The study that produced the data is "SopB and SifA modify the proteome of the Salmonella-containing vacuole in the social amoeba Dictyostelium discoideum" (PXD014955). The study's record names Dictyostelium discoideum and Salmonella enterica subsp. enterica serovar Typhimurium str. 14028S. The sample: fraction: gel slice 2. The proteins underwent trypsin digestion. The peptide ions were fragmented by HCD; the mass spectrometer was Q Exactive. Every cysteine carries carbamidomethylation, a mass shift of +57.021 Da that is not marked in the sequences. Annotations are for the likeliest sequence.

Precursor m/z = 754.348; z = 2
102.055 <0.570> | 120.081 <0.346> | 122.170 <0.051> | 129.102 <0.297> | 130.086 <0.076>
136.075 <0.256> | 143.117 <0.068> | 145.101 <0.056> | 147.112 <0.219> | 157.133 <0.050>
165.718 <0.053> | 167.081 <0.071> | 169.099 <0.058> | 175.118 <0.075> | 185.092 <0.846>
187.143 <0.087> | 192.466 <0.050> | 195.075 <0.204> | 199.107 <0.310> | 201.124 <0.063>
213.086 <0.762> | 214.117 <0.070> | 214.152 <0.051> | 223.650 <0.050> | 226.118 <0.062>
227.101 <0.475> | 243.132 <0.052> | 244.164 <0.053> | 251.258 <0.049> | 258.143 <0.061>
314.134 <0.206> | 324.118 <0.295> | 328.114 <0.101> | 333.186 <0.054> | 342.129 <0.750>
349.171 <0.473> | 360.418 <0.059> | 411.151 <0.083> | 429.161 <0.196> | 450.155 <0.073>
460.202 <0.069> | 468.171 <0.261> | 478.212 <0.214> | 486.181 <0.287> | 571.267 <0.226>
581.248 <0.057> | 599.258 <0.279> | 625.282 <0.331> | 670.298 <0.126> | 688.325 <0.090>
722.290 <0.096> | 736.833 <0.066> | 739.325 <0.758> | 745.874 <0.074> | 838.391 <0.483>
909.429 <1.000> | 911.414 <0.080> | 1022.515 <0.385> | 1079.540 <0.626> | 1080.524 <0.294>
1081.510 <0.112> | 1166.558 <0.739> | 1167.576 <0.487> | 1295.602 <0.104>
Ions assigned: y8 = 909.429 | a2 = 185.092 | b2 = 213.086 | y6 = 739.325 | b3 = 342.129 | y11 = 1166.558 | y10 = 1079.540 | E immonium = 102.055 | y7 = 838.391 | internal PE = 227.101 | y3 = 349.171 | y9 = 1022.515 | F immonium = 120.081 | y5 = 625.282 | internal PE-CO = 199.107 | y1-H2O = 129.102 | b3-H2O = 324.118 | b5 = 486.181 | b6 = 599.258 | b5-H2O = 468.171 | a6 = 571.267 | y1 = 147.112 | y4 = 478.212 | a3 = 314.134 | b2-H2O = 195.075 | b4 = 429.161 | b7 = 670.298 | y12 = 1295.602 | y6-NH3 = 722.290 | y13-NH3 2+ = 688.325 | b4-H2O = 411.151 | y1-NH3 = 130.086 | internal VN = 214.117 | y4-H2O = 460.202 | internal SGL = 258.143 | b6-H2O = 581.248
Match: DPESGLAVNFESDK, almost certain
Mods: none | Elemental formula: C64H98N16O26 | Taxon: Dictyostelium discoideum | Measured neutral mass: 1506.681 Da | Residues the ladder does not order: D1-P2, S12-D13